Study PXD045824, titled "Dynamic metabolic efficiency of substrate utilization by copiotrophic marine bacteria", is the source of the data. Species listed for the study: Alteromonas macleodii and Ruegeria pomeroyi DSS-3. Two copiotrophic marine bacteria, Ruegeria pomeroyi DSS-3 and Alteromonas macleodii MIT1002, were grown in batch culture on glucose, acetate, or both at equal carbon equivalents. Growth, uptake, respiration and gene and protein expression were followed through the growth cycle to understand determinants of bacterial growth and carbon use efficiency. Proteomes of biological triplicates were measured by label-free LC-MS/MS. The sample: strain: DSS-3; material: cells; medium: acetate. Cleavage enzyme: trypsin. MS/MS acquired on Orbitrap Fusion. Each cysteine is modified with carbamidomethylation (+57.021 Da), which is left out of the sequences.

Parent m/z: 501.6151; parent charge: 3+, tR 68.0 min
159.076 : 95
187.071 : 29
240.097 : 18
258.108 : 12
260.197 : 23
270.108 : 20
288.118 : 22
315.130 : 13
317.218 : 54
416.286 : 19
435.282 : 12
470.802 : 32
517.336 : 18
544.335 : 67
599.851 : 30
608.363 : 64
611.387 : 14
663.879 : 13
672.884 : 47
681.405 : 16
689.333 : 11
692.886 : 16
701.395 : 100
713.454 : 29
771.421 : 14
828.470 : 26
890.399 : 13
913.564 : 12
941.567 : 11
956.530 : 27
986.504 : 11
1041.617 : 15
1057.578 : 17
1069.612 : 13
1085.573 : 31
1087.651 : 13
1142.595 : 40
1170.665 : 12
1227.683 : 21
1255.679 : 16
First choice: TGEQFARPVTVGIK
Confidence: almost certain
Modifications: none
Chemical formula: C67H111N19O20
Calculated monoisotopic mass: 1501.8253 Da
Error: -1.2 ppm
Share of listed intensity explained: 71%
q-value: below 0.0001
Protein match: DNA-directed RNA polymerase subunit beta (rpoB, Q5LMQ5)
Position in protein: 1249-1262
Species: Ruegeria pomeroyi
Precursor neutral mass: 1501.823 Da
Order not fixed by the main ion series: P8-V9, I13-K14
Assignments:
159.076,b2
187.071,internal-GE
240.097,internal-EQ-H2O
258.108,internal-EQ
260.197,y2
270.108,b3-H2O
288.118,b3
315.130,internal-GEQ
317.218,y3
416.286,y4
435.282,y8++
470.802,y9++
517.336,y5
544.335,y10++
599.851,y11-NH3++
608.363,y11++
663.879,y12-H2O++
672.884,y12++
692.886,y13-NH3++
701.395,y13++
713.454,y7
986.504,b9
1087.651,y10